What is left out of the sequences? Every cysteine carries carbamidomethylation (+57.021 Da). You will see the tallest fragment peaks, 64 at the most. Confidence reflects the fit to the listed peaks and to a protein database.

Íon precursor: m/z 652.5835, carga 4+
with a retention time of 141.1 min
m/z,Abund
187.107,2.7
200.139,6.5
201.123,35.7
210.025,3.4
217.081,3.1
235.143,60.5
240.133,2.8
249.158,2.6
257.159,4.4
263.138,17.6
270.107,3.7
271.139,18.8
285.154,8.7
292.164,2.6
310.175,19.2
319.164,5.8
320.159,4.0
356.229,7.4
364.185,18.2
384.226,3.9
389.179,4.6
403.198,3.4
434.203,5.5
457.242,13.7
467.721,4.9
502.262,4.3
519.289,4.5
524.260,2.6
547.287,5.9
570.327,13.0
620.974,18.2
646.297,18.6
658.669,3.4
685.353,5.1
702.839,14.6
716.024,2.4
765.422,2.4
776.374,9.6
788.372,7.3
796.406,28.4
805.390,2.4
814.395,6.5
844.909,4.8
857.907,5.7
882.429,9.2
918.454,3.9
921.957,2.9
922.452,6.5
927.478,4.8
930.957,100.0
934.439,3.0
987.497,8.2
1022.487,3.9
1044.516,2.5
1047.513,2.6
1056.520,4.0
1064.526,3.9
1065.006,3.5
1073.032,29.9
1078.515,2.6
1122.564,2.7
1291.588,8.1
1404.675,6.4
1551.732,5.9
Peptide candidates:
#1 SIYVGNLPGDIREHEIEDIFYK (confidence 0.99)
PTMs: none; Formula: C119H179N29O37; Theoretical neutral mass: 2606.3017 Da; Explained intensity: 72%; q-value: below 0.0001; Order not shown by the fragments: S1-I2, G9-D10, I11-H14, Y21-K22
Peak annotations:
- 201.123: b2
- 235.143: int. YV-CO
- 263.138: int. YV
- 270.107: int. PGD
- 271.139: int. VGN
- 285.154: int. GNL
- 292.164: y2-H2O
- 310.175: y2
- 320.159: int. YVG
- 364.185: b3
- 434.203: int. YVGN
- 457.242: y3
- 502.262: b5-H2O
- 570.327: y4
- 620.974: y15+++
- 658.669: y16+++
- 685.353: y5
- 796.406: y12++
- 814.395: y6
- 844.909: y13-H2O++
- 882.429: y14++
- 921.957: y15-H2O++
- 927.478: y7
- 930.957: y15++
- 987.497: y16++
- 1044.516: y17++
- 1056.520: y8
- 1064.526: y18-NH3++
- 1073.032: y18++
- 1122.564: y19++

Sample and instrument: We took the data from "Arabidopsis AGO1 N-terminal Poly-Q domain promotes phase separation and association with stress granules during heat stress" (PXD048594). Origin (species): Arabidopsis thaliana. Experimental condition: material: seedlings, GFP immunoprecipitate. Proteolysis: trypsin. Instrument | Q Exactive Plus.